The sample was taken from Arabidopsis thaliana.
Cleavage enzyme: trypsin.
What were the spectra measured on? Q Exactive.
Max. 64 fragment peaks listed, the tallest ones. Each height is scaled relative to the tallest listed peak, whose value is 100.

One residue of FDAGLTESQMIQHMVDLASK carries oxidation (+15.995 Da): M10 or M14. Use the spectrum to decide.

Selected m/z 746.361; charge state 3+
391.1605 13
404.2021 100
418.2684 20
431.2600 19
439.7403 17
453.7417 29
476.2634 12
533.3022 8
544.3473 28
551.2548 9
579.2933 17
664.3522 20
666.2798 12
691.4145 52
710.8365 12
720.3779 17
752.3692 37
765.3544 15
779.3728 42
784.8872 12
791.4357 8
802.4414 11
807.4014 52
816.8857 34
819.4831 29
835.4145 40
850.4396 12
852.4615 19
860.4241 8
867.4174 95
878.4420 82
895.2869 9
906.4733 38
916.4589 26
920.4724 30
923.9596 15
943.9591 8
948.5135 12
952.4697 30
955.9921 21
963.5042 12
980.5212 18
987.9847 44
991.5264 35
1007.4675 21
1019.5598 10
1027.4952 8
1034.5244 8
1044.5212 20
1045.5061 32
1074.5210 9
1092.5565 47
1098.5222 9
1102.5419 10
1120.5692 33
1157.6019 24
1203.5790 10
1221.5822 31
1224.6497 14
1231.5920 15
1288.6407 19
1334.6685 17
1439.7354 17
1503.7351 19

The modification sits at M14, so the peptide is FDAGLTESQMIQHM(+15.99)VDLASK. y8 at 916.4589, y9 at 1044.5212 and y10 at 1157.6019 can be explained by M14 but not by M10.

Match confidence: high, 99%
What each peak is:
391.1605  b4
418.2684  y4
533.3022  y5
752.3692  y13++
816.8857  y14++
835.4145  y15-CH4SO++
852.4615  y8-CH4SO
867.4174  y15++
916.4589  y8
920.4724  y17-CH4SO++
923.9596  y16++
943.9591  y17-NH3++
952.4697  y17++
955.9921  y18-CH4SO++
980.5212  y9-CH4SO
987.9847  y18++
1027.4952  y9-NH3
1044.5212  y9
1045.5061  y19++
1157.6019  y10
1224.6497  y11-CH4SO
1288.6407  y11
1439.7354  y13-CH4SO
1503.7351  y13